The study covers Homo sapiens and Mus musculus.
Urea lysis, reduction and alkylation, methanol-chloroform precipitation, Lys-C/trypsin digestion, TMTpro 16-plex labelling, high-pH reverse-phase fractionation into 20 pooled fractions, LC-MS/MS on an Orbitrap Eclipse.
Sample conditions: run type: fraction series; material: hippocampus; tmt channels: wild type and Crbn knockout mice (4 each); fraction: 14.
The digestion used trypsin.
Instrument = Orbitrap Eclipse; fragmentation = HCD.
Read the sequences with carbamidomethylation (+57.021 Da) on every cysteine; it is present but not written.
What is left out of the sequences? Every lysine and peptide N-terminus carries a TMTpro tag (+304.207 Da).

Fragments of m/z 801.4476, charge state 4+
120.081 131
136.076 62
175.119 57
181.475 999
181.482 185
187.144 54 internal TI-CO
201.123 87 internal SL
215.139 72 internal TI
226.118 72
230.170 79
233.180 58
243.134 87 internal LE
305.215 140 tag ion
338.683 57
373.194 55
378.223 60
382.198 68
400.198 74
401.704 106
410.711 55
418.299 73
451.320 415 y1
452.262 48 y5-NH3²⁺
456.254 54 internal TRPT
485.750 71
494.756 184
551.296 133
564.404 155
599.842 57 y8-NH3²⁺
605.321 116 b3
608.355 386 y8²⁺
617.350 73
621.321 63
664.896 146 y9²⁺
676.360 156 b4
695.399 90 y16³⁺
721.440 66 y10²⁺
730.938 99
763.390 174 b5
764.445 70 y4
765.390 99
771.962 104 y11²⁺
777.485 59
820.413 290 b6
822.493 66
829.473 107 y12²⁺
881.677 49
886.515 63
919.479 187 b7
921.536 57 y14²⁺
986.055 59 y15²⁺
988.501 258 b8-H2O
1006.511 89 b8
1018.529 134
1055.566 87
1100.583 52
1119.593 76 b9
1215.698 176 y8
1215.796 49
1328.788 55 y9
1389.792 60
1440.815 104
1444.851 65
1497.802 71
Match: EGNASGVSLLEALDTILPPTRPTDK
Assignment confidence: 0.99
Modified residues: only the fixed ones; Chemical formula: C128[13C]14H238N32[15N]4O46; Theoretical neutral mass: 3201.7742 Da; Error: -4.0 ppm; Explained intensity: 48%; Cleavages seen: 16 of 24; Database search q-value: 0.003; Order not shown by the fragments: E1-N3, A12-L13, P18-R21, P22-D24